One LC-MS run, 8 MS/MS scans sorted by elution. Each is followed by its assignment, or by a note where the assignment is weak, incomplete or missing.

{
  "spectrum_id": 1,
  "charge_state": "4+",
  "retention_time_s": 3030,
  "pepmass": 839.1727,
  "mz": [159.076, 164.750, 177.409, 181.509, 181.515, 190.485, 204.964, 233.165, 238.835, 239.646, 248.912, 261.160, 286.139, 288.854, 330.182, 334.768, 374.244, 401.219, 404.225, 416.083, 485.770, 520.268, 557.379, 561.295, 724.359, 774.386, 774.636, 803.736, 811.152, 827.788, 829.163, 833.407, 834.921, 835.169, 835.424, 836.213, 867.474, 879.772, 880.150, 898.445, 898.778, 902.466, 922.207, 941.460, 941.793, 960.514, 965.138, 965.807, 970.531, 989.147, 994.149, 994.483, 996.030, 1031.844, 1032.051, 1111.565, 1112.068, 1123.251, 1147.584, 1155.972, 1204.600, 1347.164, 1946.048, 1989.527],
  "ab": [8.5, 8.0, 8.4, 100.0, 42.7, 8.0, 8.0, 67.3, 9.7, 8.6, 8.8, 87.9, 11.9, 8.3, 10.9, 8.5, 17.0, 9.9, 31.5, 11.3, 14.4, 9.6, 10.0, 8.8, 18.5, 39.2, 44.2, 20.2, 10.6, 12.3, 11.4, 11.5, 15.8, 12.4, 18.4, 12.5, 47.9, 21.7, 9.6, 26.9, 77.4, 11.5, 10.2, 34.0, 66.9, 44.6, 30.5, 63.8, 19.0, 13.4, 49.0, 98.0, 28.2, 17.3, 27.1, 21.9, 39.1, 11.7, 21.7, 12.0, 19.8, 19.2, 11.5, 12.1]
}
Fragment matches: 404.225 is y4, 902.466 is y10, 520.268 is y11²⁺ +H, 867.474 is y18²⁺, 960.514 is y19²⁺ +W, 996.030 is y20²⁺ +A, 1111.565 is y22²⁺ +C[+57.0215]A, 1204.600 is y24²⁺ +DA, 1347.164 is y27²⁺ +GDL, 898.445 is y27³⁺, 941.460 is y28³⁺ +E, 965.138 is y29³⁺ +A, 994.149 is y30³⁺ +S, 1031.844 is y31³⁺ +L, 261.160 is b2 +LF, 374.244 is b3 +L, 833.407 is b8, 233.165 is a2, 834.921 is prec-NH3⁴⁺, 286.139 is int(GDL), 835.169 is prec-NH3⁴⁺ isotope, 835.424 is prec-NH3⁴⁺ 2nd isotope, 898.778 is y27³⁺ isotope, 941.793 is y28³⁺ isotope, 994.483 is y30³⁺ isotope, 1112.068 is y22²⁺ isotope
Proposed peptide: LFLSAEGDLDAC[+57.0215]AAWSALRPLGHGGGVLDGTAR (prob. 90%)
Mass error: -0.2 ppm; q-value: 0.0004; Protein: PX domain-containing protein (CHLRE_10g462300v5, A0A2K3DBZ6)

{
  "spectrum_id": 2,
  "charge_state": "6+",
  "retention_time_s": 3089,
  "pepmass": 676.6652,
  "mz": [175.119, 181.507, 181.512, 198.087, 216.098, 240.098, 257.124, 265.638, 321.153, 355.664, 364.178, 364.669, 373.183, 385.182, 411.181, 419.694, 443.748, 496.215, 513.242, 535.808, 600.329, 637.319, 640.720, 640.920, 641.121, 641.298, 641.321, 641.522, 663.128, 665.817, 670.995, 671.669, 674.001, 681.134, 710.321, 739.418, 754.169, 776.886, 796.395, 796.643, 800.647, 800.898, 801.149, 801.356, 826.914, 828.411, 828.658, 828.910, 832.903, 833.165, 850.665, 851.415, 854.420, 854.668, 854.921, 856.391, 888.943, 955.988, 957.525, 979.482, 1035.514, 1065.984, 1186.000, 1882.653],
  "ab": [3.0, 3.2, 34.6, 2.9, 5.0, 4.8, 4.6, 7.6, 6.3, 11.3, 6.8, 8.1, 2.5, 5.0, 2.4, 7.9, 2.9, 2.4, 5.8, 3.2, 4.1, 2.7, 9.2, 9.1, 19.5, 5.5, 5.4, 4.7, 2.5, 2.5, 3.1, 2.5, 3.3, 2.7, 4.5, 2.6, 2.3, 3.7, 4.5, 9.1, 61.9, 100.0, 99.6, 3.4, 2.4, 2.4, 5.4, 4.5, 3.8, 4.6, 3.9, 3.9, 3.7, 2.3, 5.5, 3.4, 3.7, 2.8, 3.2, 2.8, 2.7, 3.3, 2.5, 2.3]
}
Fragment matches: 175.119 is y1 +R, 739.418 is y6, 443.748 is y7²⁺ +F, 957.525 is y8 +A, 535.808 is y9²⁺ +L, 600.329 is y10²⁺ +E, 888.943 is y15²⁺, 257.124 is b2 +QQ, 385.182 is b3 +Q, 513.242 is b4 +Q, 641.298 is b5 +Q, 856.391 is b7 +SQ, 240.098 is b2-NH3, 496.215 is b4-NH3, 710.321 is b6-H2O
Proposed peptide: QQQQQSQPSTRPPVDEMANKLDSMMELAFEHLGKR (prob. 90%)
Mass error: +0.4 ppm; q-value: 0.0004; Protein: RNA polymerase I-specific transcription initiation factor RRN3 (CHLRE_03g207950v5, A0A2K3DYV6)

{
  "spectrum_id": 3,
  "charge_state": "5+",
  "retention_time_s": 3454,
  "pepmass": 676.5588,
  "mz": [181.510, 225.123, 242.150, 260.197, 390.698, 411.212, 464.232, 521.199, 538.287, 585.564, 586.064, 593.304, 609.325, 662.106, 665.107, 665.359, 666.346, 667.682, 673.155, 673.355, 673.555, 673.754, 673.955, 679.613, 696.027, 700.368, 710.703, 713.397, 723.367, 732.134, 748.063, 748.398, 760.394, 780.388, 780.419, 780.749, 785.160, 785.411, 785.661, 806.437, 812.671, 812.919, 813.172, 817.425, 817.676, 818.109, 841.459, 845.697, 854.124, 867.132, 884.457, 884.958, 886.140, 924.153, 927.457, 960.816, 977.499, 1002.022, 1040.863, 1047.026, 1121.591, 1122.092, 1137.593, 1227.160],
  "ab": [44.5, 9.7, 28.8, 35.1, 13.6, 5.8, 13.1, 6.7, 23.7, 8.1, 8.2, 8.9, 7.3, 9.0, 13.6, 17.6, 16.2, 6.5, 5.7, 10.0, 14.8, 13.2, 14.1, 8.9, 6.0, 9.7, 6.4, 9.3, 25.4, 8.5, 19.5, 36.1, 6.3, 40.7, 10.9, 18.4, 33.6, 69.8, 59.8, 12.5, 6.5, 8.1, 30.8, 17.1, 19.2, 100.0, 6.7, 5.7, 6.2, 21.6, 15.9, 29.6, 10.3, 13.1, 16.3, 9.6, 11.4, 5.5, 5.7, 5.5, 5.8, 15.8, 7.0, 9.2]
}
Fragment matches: 260.197 is y2 +IK, 538.287 is y4 +YD, 609.325 is y5 +A, 666.346 is y6 +G, 723.367 is y7 +G, 780.388 is y8 +G, 390.698 is y8²⁺, 927.457 is y9 +F, 464.232 is y9²⁺, 1137.593 is y11 +PL, 700.368 is y13²⁺ +YV, 884.457 is y16²⁺ +PDR, 977.499 is y17²⁺ +W, 242.150 is b2 +LQ, 593.304 is b5 +VDH, 411.212 is b7²⁺ +ID, 713.397 is b12²⁺, 806.437 is b13²⁺ +W, 1121.591 is b18²⁺, 748.063 is b18³⁺, 780.419 is b19³⁺ +P, 818.109 is b20³⁺ +L, 867.132 is b21³⁺ +F, 886.140 is b22³⁺ +G, 924.153 is b24³⁺ +GG, 225.123 is b2-NH3, 673.155 is prec-NH3⁵⁺, 673.355 is prec-NH3⁵⁺ isotope, 673.555 is prec-NH3⁵⁺ 2nd isotope, 673.754 is prec-NH3⁵⁺ 3rd isotope, 748.398 is b18³⁺ isotope, 780.749 is b19³⁺ isotope, 884.958 is y16²⁺ isotope
Proposed peptide: LQVDHIDLLQIHWPDRYVPLFGGGAYDIK (prob. 99%)
Mass error: +0.5 ppm; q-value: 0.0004; Protein: NADP-dependent oxidoreductase domain-containing protein (CHLRE_10g461900v5, A0A2K3DBZ5)

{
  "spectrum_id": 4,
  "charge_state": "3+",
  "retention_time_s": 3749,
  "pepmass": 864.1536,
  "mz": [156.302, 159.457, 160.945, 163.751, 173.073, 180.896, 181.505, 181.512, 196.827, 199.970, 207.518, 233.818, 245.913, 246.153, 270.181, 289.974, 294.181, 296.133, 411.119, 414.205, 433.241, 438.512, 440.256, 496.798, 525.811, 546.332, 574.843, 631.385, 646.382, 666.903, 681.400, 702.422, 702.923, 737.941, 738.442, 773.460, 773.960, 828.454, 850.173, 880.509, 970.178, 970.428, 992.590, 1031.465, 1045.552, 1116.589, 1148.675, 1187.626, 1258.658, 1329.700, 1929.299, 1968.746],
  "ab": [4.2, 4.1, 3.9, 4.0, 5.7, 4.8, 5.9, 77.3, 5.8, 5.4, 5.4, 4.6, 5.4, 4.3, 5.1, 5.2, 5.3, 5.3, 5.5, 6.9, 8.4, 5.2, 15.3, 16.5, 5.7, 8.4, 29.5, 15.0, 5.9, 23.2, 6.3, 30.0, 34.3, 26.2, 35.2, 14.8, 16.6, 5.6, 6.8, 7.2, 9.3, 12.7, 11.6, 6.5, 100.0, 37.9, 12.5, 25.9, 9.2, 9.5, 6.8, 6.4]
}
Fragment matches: 433.241 is y5, 1045.552 is y11, 1116.589 is y12 +A, 1187.626 is y13 +A, 1258.658 is y14 +A, 1329.700 is y15 +A, 440.256 is b9²⁺, 992.590 is b10 +L, 496.798 is b10²⁺, 1148.675 is b12 +VG, 574.843 is b12²⁺, 631.385 is b13²⁺ +L, 666.903 is b14²⁺ +A, 702.422 is b15²⁺ +A, 737.941 is b16²⁺ +A, 773.460 is b17²⁺ +A, 270.181 is int(LVG), 702.923 is b15²⁺ isotope, 738.442 is b16²⁺ isotope, 773.960 is b17²⁺ isotope
Proposed peptide: RVPDVALGALVGLAAAAPSSLDLSGAAK (prob. 90%)
Mass error: -3.9 ppm; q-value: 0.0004; Protein: TOG domain-containing protein (CHLRE_01g015600v5, A0A2K3E5R0)

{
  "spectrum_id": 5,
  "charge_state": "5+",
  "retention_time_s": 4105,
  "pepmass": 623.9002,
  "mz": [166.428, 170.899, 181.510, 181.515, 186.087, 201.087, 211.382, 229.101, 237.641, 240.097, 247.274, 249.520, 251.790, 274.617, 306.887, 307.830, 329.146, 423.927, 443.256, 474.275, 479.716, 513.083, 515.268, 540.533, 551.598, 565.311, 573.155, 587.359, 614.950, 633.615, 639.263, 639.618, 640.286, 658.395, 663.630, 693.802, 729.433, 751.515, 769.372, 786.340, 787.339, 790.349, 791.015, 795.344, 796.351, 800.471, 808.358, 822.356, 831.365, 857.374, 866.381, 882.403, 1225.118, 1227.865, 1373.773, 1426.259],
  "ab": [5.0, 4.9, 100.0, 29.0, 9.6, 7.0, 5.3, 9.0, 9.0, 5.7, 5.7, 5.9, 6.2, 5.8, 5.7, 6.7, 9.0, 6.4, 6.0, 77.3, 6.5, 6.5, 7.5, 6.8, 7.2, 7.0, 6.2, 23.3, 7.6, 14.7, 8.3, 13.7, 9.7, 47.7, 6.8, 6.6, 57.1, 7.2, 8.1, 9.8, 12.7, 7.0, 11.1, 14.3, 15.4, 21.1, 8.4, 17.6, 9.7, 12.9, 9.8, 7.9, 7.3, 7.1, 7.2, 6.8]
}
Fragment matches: 474.275 is y4, 237.641 is y4²⁺, 587.359 is y5 +I, 658.395 is y6 +A, 729.433 is y7 +A, 800.471 is y8 +A, 769.372 is b7, 795.344 is b14²⁺, 866.381 is b16²⁺ +AA, 639.263 is b6-NH3, 882.403 is b8-H2O, 693.802 is b12-NH3²⁺, 786.340 is b14-H2O²⁺, 822.356 is b15-NH3²⁺, 857.374 is b16-H2O²⁺, 186.087 is int(AN), 201.087 is int(EA), 229.101 is int(PM), 329.146 is int(AEQ)
Proposed peptide: QPSLDDLMDKMEADAANAAAEQAAAIPMVK (prob. 90%)
Mass error: -0.8 ppm; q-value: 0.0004; Protein: TmcB/TmcC TPR repeats domain-containing protein (CHLRE_01g004124v5, A0A2K3E4X8)

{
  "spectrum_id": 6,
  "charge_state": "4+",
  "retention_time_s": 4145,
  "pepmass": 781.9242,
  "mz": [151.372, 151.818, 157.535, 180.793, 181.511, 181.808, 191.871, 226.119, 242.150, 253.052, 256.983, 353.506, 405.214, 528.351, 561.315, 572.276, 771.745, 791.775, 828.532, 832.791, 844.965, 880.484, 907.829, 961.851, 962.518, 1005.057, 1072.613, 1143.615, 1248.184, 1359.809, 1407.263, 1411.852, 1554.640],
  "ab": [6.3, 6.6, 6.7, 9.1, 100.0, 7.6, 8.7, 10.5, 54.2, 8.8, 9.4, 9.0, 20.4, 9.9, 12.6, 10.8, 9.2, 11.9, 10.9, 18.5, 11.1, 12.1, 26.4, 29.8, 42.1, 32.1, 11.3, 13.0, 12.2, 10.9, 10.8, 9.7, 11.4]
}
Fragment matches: 561.315 is y4, 1005.057 is y16²⁺, 1248.184 is y20²⁺, 961.851 is y23³⁺ +YPQ, 242.150 is b2 +IQ, 405.214 is b3 +Y
Proposed peptide: IQYPQPLFEPVYTHHFVQLLLISWR (prob. 60%)

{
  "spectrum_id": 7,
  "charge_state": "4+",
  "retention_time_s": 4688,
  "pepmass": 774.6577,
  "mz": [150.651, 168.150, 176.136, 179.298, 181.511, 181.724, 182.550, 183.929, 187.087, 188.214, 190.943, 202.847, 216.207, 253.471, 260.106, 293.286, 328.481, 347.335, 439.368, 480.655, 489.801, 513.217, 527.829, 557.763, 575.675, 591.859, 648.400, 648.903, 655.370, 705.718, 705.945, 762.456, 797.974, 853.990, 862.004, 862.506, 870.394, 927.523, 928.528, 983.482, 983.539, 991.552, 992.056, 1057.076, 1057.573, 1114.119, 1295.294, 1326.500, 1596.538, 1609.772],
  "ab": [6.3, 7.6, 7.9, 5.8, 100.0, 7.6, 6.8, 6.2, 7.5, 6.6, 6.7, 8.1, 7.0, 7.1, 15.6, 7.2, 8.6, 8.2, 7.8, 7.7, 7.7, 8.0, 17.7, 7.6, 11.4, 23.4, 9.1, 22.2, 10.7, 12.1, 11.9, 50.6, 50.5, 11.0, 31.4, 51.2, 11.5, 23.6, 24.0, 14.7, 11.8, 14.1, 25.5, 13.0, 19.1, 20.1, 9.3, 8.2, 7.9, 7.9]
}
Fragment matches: 527.829 is y9²⁺, 591.859 is y10²⁺ +Q, 648.400 is y11²⁺ +L, 762.456 is y13²⁺ +DL, 797.974 is y14²⁺ +A, 862.004 is y15²⁺ +Q, 927.523 is y16²⁺ +M, 991.552 is y17²⁺ +Q, 1057.076 is y18²⁺ +M, 870.394 is b10, 983.482 is b11 +L, 862.506 is y15²⁺ isotope, 992.056 is y17²⁺ isotope, 1057.573 is y18²⁺ isotope
Proposed peptide: VDGGAAANDVLMQMQADLLQVPVLRPAFR (prob. 90%)
Mass error: -1.3 ppm; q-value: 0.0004; Protein: glycerol kinase (CHLRE_04g224150v5, A0A2K3DUH4)

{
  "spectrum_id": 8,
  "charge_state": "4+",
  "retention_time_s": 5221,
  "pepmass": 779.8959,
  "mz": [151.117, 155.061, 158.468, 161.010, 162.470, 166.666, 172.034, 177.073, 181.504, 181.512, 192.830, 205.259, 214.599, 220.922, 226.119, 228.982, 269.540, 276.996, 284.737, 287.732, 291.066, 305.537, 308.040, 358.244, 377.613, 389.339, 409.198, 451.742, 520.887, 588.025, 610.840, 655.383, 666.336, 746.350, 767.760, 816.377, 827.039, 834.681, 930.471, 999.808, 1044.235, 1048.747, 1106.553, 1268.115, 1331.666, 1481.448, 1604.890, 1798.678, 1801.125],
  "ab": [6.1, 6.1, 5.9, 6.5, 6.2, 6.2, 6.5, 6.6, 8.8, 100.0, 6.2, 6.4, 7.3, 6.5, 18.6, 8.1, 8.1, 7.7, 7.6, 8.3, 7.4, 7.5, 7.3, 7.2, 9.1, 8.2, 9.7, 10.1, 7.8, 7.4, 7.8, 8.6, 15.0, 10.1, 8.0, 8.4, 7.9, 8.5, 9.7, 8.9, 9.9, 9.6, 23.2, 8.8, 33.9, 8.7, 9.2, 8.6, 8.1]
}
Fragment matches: 1106.553 is y9, 1331.666 is y11 +PQ, 666.336 is y11²⁺, 746.350 is b6, 409.198 is b7²⁺ +A, 930.471 is b8 +I
Proposed peptide: REDVVM[+15.9949]AIATDLLDQVPQPFNLEEVMK (prob. 60%)

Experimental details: The sample material stems from Chlamydomonas reinhardtii. The study determines the structure of retrograde intraflagellar transport trains in Chlamydomonas cilia using cryo-electron tomography and in situ cross-linking mass spectrometry. Cilia from a temperature-sensitive dynein-2 mutant, shifted to the restrictive temperature to enrich retrograde trains, were cross-linked with DSSO during deciliation. Size-exclusion fractions of the digest were analysed by LC-MS in two independent preparations. Deciliated cilia cross-linked in situ with 1 mM DSSO, acetone precipitated, reduced, alkylated, digested with trypsin/LysC, C18 desalted, fractionated by Superdex 30 size exclusion chromatography; Orbitrap Eclipse LC-MS with FAIMS at several compensation voltages. Experimental condition: strain: CC-4422 (dhc1b-3, mt+); genotype: dhc1b-3 temperature-sensitive dynein-2 heavy chain mutant; material: cilia; treatment: 34 °C for 10 hours, in situ DSSO cross-linking; medium: Tris-acetate-phosphate (TAP); extract: DSSO cross-linked peptides, size exclusion chromatography fraction; fraction: SEC A4. The peptides result from digestion with trypsin. For these measurements the instrument was Orbitrap Eclipse.